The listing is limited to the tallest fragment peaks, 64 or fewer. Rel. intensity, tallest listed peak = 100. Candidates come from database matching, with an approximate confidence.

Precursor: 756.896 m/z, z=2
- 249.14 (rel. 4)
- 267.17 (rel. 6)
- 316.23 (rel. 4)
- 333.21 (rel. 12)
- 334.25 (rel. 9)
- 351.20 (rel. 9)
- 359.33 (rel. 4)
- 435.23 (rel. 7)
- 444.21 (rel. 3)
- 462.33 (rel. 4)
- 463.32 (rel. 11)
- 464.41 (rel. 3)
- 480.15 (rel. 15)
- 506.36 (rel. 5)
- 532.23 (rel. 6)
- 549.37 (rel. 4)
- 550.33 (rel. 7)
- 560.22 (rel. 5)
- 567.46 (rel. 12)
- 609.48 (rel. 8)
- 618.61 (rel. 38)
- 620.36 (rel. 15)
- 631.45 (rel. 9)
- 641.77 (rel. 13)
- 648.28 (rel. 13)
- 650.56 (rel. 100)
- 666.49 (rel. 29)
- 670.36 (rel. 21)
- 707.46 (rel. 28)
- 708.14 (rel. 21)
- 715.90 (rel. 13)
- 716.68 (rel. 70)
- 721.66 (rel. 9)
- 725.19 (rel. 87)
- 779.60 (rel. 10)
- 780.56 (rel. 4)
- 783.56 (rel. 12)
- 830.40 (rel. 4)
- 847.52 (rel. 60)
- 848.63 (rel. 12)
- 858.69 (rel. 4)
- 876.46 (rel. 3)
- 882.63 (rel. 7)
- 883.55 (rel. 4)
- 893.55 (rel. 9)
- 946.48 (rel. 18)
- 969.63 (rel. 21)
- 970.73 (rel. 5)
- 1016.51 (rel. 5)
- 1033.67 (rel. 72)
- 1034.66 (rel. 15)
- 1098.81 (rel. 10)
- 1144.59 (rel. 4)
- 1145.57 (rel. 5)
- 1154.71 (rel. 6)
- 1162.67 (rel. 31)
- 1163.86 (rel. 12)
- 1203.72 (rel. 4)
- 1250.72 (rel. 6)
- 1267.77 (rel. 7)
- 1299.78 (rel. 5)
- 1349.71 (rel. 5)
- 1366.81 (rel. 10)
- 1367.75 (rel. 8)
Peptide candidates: {"VNHESVLNNM[Oxidation]IVK": 0.99}
Modifications: oxidation on M10; Formula: C64H109N19O21S; Calculated monoisotopic mass: 1511.7766 Da; Cleavages seen: 12 of 12; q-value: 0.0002; Source protein: Uncharacterized RNA pseudouridine synthase YhcT (yhcT, P54604); Precursor neutral mass: 1511.777 Da; Order not fixed by the main ion series: none
Identified fragments: b3-H2O+ (333.21); b3+ (351.20); y3+ (359.33); b4-H2O+ (462.33); b4-NH3+ (463.32); b4-NH3+ M+1 (464.41); b4+ (480.15); y4+ (506.36); b5-H2O+ (549.37); b5-NH3+ (550.33); b5+ (567.46); y5+ (620.36); b6-H2O+ (648.28); y11++ (650.56); b6+ (666.49); y12++ (707.46); b7+ (779.60); b7+ M+1 (780.56); y7-NH3+ (830.40); y7+ (847.52); y7+ M+1 (848.63); b8-NH3+ (876.46); b8+ (893.55); y8+ (946.48); y9-NH3+ (1016.51); y9+ (1033.67); y9+ M+1 (1034.66); y10-H2O+ (1144.59); y10-NH3+ (1145.57); b10+ (1154.71); y10+ (1162.67); y10+ M+1 (1163.86); b11-NH3+ (1250.72); b11+ (1267.77); y11+ (1299.78); b12-NH3+ (1349.71); b12+ (1366.81); b12+ M+1 (1367.75)

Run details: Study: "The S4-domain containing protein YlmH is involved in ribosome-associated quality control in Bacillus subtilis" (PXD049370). Sample: Bacillus subtilis subsp. subtilis str. 168. The sample was digested using trypsin. Instrument of acquisition: Q Exactive Plus. Fragments were measured at unit resolution, so match them within 0.5 m/z.